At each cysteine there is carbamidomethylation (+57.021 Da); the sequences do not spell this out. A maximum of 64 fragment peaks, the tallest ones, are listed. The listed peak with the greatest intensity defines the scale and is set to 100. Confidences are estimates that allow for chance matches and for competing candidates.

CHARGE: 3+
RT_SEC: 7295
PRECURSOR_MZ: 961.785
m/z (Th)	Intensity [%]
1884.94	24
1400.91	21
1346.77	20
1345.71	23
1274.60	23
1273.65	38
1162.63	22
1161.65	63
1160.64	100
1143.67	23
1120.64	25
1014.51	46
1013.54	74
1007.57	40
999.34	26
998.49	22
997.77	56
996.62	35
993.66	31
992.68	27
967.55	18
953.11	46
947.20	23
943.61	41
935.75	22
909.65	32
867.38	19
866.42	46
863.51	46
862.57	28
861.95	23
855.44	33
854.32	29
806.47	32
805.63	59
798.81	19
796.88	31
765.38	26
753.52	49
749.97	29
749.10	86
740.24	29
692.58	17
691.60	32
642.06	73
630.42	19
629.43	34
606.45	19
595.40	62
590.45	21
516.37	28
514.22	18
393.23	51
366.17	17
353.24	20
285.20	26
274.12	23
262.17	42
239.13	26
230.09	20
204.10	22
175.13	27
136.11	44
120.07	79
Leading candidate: QRPPDLDTSSNAVDLLFFTDESGDSR isolated at M+1 - fair / QRPPDLDTSSN[Deamidated]AVDLLFFTDESGDSR - speculative
Deamidation and a 13C precursor both add about 1 Da.
Measured neutral mass: 2882.333 Da (M+1 peak)
Peak identities (best match): 120.07 imm F, 175.13 y1, 262.17 y2, 285.20 b2, 606.45 b11^2+, 642.06 b12^2+, 691.60 b13^2+, 740.24 b14-H2O^2+ or b14-NH3^2+, 749.10 b14^2+, 765.38 y7, 805.63 b15^2+, 861.95 b16^2+, 866.42 y8, 867.38 y8 iso1, 935.75 b17^2+, 1013.54 y9, 1014.51 y9 iso1, 1160.64 y10, 1161.65 y10 iso1, 1273.65 y11, 1274.60 y11 iso1, 1345.71 b25-H2O^2+

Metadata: This one is from Homo sapiens. Conditions of this sample: material: neuron-derived exosomes from blood plasma; extract: L1CAM immunocapture, S-trap tryptic digest. The peptides result from digestion with trypsin. Acquisition details: instrument Orbitrap Fusion, fragmentation HCD. Fragments were measured at unit resolution, so match them within 0.5 m/z.